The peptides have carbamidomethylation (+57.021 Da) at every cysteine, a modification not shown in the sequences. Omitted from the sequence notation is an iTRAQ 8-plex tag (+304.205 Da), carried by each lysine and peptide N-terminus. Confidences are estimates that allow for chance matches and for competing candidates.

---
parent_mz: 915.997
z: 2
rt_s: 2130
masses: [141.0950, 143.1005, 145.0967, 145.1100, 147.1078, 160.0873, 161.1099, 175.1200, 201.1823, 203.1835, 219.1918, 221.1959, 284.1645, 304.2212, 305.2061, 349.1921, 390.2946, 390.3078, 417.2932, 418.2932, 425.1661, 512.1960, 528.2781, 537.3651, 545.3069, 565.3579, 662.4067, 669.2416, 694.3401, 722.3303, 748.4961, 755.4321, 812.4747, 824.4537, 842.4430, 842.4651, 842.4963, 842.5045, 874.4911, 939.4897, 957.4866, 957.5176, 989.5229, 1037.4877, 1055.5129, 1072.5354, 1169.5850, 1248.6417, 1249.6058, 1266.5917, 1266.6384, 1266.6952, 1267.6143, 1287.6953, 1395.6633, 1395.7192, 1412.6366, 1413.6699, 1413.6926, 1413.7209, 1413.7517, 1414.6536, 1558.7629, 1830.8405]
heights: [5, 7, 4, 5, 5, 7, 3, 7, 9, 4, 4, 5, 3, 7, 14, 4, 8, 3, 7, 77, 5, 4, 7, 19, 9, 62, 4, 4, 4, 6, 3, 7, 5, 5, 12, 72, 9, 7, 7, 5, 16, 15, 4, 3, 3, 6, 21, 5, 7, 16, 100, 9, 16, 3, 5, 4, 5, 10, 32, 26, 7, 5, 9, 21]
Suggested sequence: LFPPDDSPLPVSSR
Estimated probability: 0.99
Molecular formula: C76[13C]7H131N20[15N]O25 | Monoisotopic mass: 1829.9830 Da | Bond coverage: 9 of 13 | Taxon: Mus musculus | Observed mass: 1829.979 Da | Order taken from the database: P8-L9, P10-S13
Fragment ions: 175.1200 is y1 | 545.3069 is y5 | 755.4321 is y7 | 842.4651 is y8 | 957.4866 is y9 | 1072.5354 is y10 | 1169.5850 is y11 | 1266.6384 is y12 | 1413.6926 is y13 | 418.2932 is b1 | 565.3579 is b2 | 662.4067 is b3 | 874.4911 is b5 | 989.5229 is b6 | 528.2781 is y5-NH3 | 824.4537 is y8-H2O | 939.4897 is y9-H2O | 1055.5129 is y10-NH3 | 1248.6417 is y12-H2O | 1249.6058 is y12-NH3 | 1395.6633 is y13-H2O | 390.3078 is a1 | 537.3651 is a2 | 425.1661 is int PPDD | 512.1960 is int PPDDS

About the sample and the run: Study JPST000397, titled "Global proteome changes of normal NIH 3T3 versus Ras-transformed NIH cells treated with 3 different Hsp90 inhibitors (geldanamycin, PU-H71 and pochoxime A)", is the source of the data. organism=Mus musculus. Conditions of this sample: material: cultured fibroblast cells; time: 24 h treatment; medium: DMEM with 10% fetal bovine serum; mixed in run: normal NIH-3T3 and Ras-transformed NIH-3T3 cells treated with vehicle (DMSO), geldanamycin, PU-H71 or pochoxime A. Enzyme used for proteolysis: trypsin. The instrument used was TripleTOF 5600.